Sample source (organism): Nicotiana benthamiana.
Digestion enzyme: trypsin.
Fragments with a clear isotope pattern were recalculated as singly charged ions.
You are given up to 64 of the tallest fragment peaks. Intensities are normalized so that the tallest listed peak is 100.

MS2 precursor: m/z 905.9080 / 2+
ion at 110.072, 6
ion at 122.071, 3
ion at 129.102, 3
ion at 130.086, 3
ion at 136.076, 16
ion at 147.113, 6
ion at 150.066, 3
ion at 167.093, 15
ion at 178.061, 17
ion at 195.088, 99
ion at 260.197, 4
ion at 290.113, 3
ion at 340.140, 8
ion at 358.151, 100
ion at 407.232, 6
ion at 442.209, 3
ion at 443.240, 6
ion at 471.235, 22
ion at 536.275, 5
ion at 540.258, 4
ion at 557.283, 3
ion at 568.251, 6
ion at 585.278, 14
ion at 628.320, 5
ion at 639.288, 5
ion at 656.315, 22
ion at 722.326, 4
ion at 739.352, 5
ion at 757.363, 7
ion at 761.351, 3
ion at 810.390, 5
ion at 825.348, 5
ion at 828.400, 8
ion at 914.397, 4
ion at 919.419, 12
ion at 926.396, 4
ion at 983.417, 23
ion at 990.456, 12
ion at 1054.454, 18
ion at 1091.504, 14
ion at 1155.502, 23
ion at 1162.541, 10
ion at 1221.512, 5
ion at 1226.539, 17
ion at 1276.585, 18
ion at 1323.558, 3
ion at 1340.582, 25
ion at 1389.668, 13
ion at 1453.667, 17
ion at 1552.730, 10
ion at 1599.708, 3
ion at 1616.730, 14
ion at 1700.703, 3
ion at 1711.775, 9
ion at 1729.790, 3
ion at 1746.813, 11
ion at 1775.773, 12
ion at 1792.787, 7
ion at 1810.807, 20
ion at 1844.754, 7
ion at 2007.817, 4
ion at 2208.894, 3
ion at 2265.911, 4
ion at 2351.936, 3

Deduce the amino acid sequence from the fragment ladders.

Charge 2+ and m/z 905.9080 put the neutral mass of the precursor at 1809.801 Da.

y series | from C-terminus | start H2O + H+ (19.018):
y1 147.113: +128.095 = K
y2 260.197: +113.084 = L/I
y3 407.232: +147.035 = M(+15.99)
y4 536.275: +129.043 = E
y6 825.348: +289.073 = a gap that could be C(+57.02) + E
y7 926.396: +101.048 = T
y8 983.417: +57.021 = G
y9 1054.454: +71.037 = A
y10 1155.502: +101.048 = T
y11 1226.539: +71.037 = A
y12 1340.582: +114.043 = N
y13 1453.667: +113.085 = L/I
y14 1616.730: +163.063 = Y
Whole peptide (MH+) minus the last y ion: 194.08 = a gap that could be G + H

The b-ion series, read from the N-terminus, with a start of 1.007 (one proton):
b2 195.088: +194.081 = a gap that could be G + H
b3 358.151: +163.063 = Y
b4 471.235: +113.084 = L/I
b5 585.278: +114.043 = N
b6 656.315: +71.037 = A
b7 757.363: +101.048 = T
b8 828.400: +71.037 = A

The steps fix [gap 194.081]YLNATAGT[gap 289.073]EM[+15.9949]LK, where a mass stands for residues that they leave open. L is written for L/I.

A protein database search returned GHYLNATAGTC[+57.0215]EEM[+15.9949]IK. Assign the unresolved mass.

194.081: GH, 194.080 by calculation
289.073: C[+57.0215]E, 289.073 by calculation
The peptide's calculated mass is 1809.803 Da.

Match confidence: very high
Matched peaks: imm H 110.072 | y1-18 129.102 | y1-17 130.086 | imm Y 136.076 | y1 147.113 | a2 167.093 | b2 195.088 | y2 260.197 | b3-18 340.140 | b3 358.151 | y3 407.232 | a4 443.240 | b4 471.235 | y4 536.275 | a5 557.283 | b5-17 568.251 | b5 585.278 | a6 628.320 | b6-17 639.288 | b6 656.315 | b7-18 739.352 | b7 757.363 | y6-64 761.351 | b8-18 810.390 | y6 825.348 | b8 828.400 | y8-64 919.419 | y7 926.396 | y8 983.417 | y9-64 990.456 | y9 1054.454 | y10-64 1091.504 | y10 1155.502 | y11-64 1162.541 | y11 1226.539 | y12-64 1276.585 | y12-17 1323.558 | y12 1340.582 | y13-64 1389.668 | y13 1453.667 | y14-64 1552.730 | y14-17 1599.708 | y14 1616.730 | parent 1810.807